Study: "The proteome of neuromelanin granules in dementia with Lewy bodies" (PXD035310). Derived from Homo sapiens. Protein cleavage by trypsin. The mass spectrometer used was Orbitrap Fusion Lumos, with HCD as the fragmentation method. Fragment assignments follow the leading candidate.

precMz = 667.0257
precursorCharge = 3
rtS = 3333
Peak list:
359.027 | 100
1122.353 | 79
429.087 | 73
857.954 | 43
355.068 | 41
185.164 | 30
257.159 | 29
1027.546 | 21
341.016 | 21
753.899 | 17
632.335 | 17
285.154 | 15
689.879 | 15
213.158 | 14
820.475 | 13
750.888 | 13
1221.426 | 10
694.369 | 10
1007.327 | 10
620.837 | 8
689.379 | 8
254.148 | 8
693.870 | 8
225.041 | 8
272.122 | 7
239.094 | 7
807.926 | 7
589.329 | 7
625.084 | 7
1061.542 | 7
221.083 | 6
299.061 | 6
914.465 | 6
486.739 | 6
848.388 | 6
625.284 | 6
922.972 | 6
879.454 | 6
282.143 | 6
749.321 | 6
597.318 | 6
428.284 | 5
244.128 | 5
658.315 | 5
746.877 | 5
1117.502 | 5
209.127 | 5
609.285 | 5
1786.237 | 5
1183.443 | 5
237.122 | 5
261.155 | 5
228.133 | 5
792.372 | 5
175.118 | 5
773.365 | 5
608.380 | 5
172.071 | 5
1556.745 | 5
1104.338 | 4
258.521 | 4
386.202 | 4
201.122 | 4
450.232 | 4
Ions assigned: 175.118 (y1 +R) | 820.475 (y8) | 693.870 (y13(2+)) | 750.888 (y14(2+) +N) | 857.954 (y16(2+) +TL) | 172.071 (b1 +[Carbamidomethyl]-N) | 285.154 (b2 +I) | 386.202 (b3 +T) | 914.465 (b8) | 257.159 (a2) | 694.369 (y13(2+) iso1)
Top hit: [Carbamidomethyl]-NITLNFGPQHPAAHGVLR
Chance of being right: 35%
Close rivals: none
Neutral mass: 1998.055 Da